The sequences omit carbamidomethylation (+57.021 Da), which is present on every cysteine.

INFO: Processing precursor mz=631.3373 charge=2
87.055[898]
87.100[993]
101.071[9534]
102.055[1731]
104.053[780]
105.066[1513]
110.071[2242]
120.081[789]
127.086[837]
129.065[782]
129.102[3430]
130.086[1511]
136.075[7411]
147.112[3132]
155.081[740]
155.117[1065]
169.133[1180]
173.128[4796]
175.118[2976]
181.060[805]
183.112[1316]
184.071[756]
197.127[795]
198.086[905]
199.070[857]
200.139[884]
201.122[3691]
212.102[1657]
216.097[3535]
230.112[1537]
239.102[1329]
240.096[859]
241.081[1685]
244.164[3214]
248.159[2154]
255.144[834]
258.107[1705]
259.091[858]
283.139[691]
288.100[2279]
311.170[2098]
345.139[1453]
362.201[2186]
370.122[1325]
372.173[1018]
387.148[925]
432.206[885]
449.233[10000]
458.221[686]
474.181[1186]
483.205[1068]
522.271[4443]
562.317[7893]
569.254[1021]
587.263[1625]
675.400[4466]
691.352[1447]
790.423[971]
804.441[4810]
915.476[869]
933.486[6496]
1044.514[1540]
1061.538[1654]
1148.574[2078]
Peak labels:
m/z 147.112: y(1)
m/z 248.159: y(2)
m/z 362.201: y(3)
m/z 449.233: y(4)
m/z 562.317: y(5)
m/z 675.400: y(6)
m/z 804.441: y(7)
m/z 933.486: y(8)
m/z 1061.538: y(9)
m/z 1148.574: y(10)
m/z 201.122: b(2)
m/z 458.221: b(4)
m/z 587.263: b(5)
m/z 129.102: y(1)-H2O
m/z 130.086: y(1)-NH3
m/z 432.206: y(4)-NH3
m/z 915.476: y(8)-H2O
m/z 1044.514: y(9)-NH3
m/z 522.271: y(9)-H2O++
m/z 183.112: b(2)-H2O
m/z 311.170: b(3)-H2O
m/z 569.254: b(5)-H2O
m/z 173.128: a(2)
m/z 198.086: int(SQ-H2O)
m/z 216.097: int(SQ)
m/z 230.112: int(QE-CO)
m/z 240.096: int(QE-H2O)
m/z 241.081: int(EE-H2O)
m/z 258.107: int(QE)
m/z 259.091: int(EE)
m/z 345.139: int(SQE)
m/z 372.173: int(EEI)
m/z 387.148: int(QEE)
m/z 474.181: int(SQEE)
m/z 87.055: immonium N
m/z 101.071: immonium Q
m/z 102.055: immonium E
Proposed peptides: {"LSQEEIISNTK": "99%"}
Modifications: none; Calculated monoisotopic mass: 1260.6561 Da; Error: +3.1 ppm; Bond coverage: 10 of 10; Protein: Kinesin light chain (klc1b, A0A671W9M0); Species: Sparus aurata; Neutral mass: 1260.660 Da; Stretches of unproven order: none

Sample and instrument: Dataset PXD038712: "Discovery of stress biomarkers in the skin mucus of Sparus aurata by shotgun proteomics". Species: Sparus aurata. Conditions of this sample: material: skin mucus; treatment: hypoxia. Enzyme: trypsin. Mass spectrometer: Q Exactive.